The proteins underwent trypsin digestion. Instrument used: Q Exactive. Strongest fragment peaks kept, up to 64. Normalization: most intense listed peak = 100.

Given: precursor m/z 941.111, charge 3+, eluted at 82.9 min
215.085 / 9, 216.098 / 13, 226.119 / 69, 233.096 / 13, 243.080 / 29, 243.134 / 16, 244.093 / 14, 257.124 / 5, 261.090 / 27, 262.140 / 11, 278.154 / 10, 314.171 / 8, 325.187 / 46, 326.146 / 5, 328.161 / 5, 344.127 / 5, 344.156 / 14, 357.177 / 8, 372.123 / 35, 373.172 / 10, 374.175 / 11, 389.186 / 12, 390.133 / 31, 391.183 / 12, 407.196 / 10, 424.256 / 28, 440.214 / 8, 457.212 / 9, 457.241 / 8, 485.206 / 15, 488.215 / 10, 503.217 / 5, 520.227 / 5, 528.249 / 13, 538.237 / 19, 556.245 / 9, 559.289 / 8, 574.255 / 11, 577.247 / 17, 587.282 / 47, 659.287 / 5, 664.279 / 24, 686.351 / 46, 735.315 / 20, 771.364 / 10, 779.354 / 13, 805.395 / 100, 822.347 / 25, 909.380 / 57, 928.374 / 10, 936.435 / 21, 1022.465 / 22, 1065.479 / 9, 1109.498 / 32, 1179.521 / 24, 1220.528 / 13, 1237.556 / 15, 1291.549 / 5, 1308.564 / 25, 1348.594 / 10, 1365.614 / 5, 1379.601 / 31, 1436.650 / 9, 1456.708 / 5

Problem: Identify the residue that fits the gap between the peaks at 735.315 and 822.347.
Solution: The step is 87.032; serine (S) has residue mass 87.032 and matches it.

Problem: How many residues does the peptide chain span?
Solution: 26 residues in total.

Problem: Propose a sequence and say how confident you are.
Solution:
#1 FDPQVVSQQLDQAQQSLSSASGEEDK 99%

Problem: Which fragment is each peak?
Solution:
262.140  y2
391.183  y3
520.227  y4
577.247  y5
664.279  y6
735.315  y7
822.347  y8
909.380  y9
1022.465  y10
1109.498  y11
1237.556  y12
1365.614  y13
1436.650  y14
488.215  b4
587.282  b5
686.351  b6
1456.708  b13
373.172  y3-H2O
503.217  y10-NH3 2+
1220.528  y12-NH3
1348.594  y13-NH3
559.289  a5
216.098  internal ASG
325.187  internal PQV
326.146  internal SQQ-H2O
328.161  internal QAQ
344.156  internal SQQ
357.177  internal QLD
424.256  internal PQVV
440.214  internal DPQV
457.241  internal SQQL

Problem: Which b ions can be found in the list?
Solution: b4, b5, b6 and b13.

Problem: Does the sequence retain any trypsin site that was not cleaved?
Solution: No missed cleavages.

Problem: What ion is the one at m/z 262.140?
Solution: m/z 262.140 corresponds to y2, i.e. the last 2 residues (DK), charge 1+.